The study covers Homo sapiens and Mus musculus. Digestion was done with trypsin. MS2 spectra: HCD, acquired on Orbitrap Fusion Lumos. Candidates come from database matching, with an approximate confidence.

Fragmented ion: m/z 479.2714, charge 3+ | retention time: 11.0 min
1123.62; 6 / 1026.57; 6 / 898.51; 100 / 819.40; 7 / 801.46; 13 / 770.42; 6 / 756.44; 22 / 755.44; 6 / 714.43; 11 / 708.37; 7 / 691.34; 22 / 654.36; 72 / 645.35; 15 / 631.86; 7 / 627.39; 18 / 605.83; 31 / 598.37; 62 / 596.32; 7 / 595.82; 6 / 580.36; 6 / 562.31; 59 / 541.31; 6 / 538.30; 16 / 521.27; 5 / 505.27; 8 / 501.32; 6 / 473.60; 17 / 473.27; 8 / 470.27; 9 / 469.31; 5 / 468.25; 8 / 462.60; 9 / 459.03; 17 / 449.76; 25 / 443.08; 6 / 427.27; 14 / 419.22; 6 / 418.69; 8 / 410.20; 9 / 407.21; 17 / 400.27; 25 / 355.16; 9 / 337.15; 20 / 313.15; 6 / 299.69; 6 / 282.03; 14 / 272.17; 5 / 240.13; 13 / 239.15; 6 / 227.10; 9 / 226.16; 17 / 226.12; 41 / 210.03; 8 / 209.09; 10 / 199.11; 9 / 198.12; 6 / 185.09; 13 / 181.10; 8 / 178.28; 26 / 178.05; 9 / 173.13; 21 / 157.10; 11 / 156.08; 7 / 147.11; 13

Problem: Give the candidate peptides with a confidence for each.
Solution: KPSPQPSSPRQVK
Confidence: 99%

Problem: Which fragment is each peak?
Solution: 147.11 is y1 | 157.10 is b3^2 | 185.09 is int PS | 198.12 is int PQ-CO | 226.12 is int PQ | 226.16 is b2 | 313.15 is int SPQ | 410.20 is int PSPQ | 449.76 is y8^2 | 473.27 is prec-H2O^3 | 473.60 is prec-NH3^3 | 505.27 is y9-NH3^2 | 521.27 is b5-NH3 | 538.30 is b5 | 562.31 is y10^2 | 595.82 is b11^2 | 596.32 is b11^2 13C | 605.83 is y11^2 | 627.39 is y5 | 645.35 is b12^2 | 654.36 is y12^2 | 714.43 is y6 | 801.46 is y7 | 898.51 is y8 | 1026.57 is y9 | 1123.62 is y10

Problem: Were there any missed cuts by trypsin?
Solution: 1: after R10.

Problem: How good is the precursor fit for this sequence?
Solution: Referenced to the computed m/z of 479.2720, the error is -1.3 ppm.

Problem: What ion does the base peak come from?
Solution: The peak at m/z 898.51 belongs to y8, i.e. the last 8 residues (PSSPRQVK), charge 1+.

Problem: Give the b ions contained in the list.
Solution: b2, b3, b5, b11 and b12.